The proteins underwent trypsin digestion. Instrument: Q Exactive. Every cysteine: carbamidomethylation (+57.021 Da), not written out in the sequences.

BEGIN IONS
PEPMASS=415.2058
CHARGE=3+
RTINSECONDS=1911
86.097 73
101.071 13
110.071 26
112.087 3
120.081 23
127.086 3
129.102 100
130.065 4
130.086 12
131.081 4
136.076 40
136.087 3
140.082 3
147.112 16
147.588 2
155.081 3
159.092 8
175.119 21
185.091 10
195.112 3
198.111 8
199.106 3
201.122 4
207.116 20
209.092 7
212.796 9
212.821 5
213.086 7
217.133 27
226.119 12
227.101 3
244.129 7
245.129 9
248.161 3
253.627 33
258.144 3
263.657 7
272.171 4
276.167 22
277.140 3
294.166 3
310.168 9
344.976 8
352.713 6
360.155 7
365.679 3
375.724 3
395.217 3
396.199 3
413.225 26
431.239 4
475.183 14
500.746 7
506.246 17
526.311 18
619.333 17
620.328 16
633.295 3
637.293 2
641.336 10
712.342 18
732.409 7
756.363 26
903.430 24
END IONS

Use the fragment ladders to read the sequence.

A neutral mass of 1242.596 Da follows from the precursor at m/z 415.2058 with charge 3+.

Beginning at water plus a proton (19.018), read the y ions from the C-terminus:
y1 175.119: +156.101 = R
y2 276.167: +101.048 = T
y3 413.225: +137.058 = H
y4 526.311: +113.086 = L/I
y5 641.336: +115.025 = D
y6 756.363: +115.027 = D
y7 903.430: +147.067 = F
Last y -> MH+ (whole peptide): 340.17 = a gap, not read here

Combined: [gap 340.17]FDDLHTR. These steps give only the mass of each gap. Mass does not tell L from I, so L stands for either.

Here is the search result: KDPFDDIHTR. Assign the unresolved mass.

- KDP: calculated 340.175, observed 340.17
Total: 1242.599 Da calculated, 1242.596 Da from the precursor.

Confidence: high
Annotation: imm. L/I (86.097), imm. H (110.071), imm. R-NH3 (112.087), imm. F (120.081), y1 (175.119), internal DP-CO (185.091), y3-H2O^2 (198.111), y3^2 (207.116), internal DP (213.086), internal PF-CO (217.133), b2-H2O (226.119), b2-NH3 (227.101), b2 (244.129), internal PF (245.129), y4^2 (263.657), y2 (276.167), internal DPF (360.155), y3-H2O (395.217), y3-NH3 (396.199), y3 (413.225), internal DPFD (475.183), y8^2 (500.746), y4 (526.311), y5 (641.336), y6 (756.363), y7 (903.430)